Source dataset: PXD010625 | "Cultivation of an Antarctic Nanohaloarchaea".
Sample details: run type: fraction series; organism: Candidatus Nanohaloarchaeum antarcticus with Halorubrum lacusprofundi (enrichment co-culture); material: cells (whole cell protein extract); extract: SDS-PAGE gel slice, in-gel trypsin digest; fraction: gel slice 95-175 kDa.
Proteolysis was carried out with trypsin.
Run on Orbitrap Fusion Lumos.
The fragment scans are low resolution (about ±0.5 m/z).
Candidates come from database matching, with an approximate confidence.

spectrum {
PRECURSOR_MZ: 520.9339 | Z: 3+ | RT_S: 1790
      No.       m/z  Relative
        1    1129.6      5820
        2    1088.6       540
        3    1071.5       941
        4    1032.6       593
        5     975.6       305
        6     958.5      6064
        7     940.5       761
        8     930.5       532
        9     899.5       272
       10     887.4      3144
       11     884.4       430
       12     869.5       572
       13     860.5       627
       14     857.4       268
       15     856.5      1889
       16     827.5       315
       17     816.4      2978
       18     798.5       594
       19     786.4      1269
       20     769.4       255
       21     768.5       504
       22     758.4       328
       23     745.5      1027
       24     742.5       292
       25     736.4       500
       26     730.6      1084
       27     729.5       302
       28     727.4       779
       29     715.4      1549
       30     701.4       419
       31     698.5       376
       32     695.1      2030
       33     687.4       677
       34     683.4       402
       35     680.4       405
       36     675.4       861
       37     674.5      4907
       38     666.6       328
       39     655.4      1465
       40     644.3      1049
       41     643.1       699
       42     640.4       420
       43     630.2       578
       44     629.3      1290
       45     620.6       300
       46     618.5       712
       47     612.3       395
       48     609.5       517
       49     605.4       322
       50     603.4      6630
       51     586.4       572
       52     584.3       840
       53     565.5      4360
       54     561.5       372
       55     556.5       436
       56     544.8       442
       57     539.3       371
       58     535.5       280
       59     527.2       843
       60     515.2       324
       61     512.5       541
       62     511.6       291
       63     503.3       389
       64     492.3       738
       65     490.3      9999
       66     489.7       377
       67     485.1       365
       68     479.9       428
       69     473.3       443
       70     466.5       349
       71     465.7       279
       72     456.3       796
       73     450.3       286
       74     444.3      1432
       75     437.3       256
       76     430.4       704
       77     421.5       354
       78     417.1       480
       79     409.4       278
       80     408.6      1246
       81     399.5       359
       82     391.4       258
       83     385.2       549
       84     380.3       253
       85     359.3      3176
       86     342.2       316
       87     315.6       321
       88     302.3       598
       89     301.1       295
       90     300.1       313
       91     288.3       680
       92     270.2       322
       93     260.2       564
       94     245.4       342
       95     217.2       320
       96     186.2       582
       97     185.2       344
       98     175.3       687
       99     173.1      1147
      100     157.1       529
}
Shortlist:
1) TAMKPGDDAAIMAIR (prob. 99%)
Modified residues: none
Theoretical neutral mass: 1559.7800 Da
Precursor error: -0.1 ppm
Measured neutral mass: 1559.780 Da
Fragment assignments: 157.1 = y1-H2O | 173.1 = b2 | 175.3 = y1 | 270.2 = y2-H2O | 288.3 = y2 | 359.3 = y3 | 408.6 = b8^2 | 444.3 = b9^2 | 473.3 = y4-NH3 | 490.3 = y4 | 527.2 = b11-H2O^2 | 565.5 = y11^2 | 603.4 = y5 | 629.3 = y12^2 | 674.5 = y6 | 675.4 = y6 M+1 | 683.4 = b7-H2O | 695.1 = y13^2 | 701.4 = b7 | 730.6 = y14^2 | 745.5 = y7 | 816.4 = b8 | 860.5 = y8 | 887.4 = b9 | 958.5 = b10 | 975.6 = y9 | 1032.6 = y10 | 1071.5 = b11 | 1129.6 = y11